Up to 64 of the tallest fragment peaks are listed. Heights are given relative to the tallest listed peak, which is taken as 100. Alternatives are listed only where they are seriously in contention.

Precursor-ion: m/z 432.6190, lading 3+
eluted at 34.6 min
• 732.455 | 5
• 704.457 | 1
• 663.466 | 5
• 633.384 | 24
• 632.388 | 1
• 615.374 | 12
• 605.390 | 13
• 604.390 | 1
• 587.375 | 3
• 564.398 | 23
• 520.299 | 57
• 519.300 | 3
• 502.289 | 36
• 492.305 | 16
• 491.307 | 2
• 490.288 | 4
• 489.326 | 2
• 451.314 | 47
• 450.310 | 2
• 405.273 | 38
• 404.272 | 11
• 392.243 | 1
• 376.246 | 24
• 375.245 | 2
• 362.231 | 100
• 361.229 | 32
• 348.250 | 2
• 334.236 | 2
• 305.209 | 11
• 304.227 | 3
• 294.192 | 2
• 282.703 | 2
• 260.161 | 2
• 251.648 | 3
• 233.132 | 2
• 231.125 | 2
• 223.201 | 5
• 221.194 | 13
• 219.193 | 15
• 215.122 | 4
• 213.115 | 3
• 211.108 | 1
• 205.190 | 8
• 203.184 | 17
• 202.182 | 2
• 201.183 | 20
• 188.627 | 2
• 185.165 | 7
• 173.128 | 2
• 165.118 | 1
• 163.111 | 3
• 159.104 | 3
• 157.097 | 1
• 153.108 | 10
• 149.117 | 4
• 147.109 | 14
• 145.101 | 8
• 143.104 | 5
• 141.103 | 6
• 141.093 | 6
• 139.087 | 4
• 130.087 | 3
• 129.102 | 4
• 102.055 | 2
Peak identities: 451.314 -> y1 +K[+304.2054], 564.398 -> y2 +L, 282.703 -> y2^2+, 663.466 -> y3 +V, 376.246 -> b1 +[+304.2054]-A, 520.299 -> b3 +GS, 633.384 -> b4 +I, 732.455 -> b5 +V, 502.289 -> b3-H2O, 615.374 -> b4-H2O, 348.250 -> a1, 405.273 -> a2, 492.305 -> a3, 605.390 -> a4, 704.457 -> a5, 305.209 -> cleaved tag
Hits:
1. [+304.2054]-AGSIVLK[+304.2054] (prob. 0.95)
Monoisotopic mass: 1294.8434 Da; Precursor error: -6.3 ppm; Share of listed intensity explained: 47%; Precursor neutral mass: 1294.835 Da

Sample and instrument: Source organism: Capra hircus. Sample details: strain: Anhui white goat; material: ovary; itraq mix: prepubertal and pubertal ovaries. The protease here was trypsin. The mass spectrometer used for acquisition was Q Exactive HF.